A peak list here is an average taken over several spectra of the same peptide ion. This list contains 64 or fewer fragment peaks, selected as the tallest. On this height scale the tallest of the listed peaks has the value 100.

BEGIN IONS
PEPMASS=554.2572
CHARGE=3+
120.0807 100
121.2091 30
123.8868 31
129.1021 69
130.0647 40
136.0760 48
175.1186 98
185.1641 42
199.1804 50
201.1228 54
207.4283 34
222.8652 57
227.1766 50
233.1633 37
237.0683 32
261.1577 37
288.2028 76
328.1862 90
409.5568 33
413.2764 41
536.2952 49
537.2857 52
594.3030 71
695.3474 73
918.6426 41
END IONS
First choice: QTC(cam)FINMATGGFGTR
Match confidence: very likely, 90%
Also possible: none close
Mods: carbamidomethylation on C3; Theoretical neutral mass: 1659.7497 Da; Cleavages seen: 4 of 14; Taxon: Escherichia coli; Residues the ladder does not order: Q1-A8, G11-T14
Ion assignments: 175.1186 = y1, 537.2857 = y5, 594.3030 = y6, 695.3474 = y7, 120.0807 = imm F

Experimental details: Taxon: Escherichia coli. Ion dissociation was performed by HCD.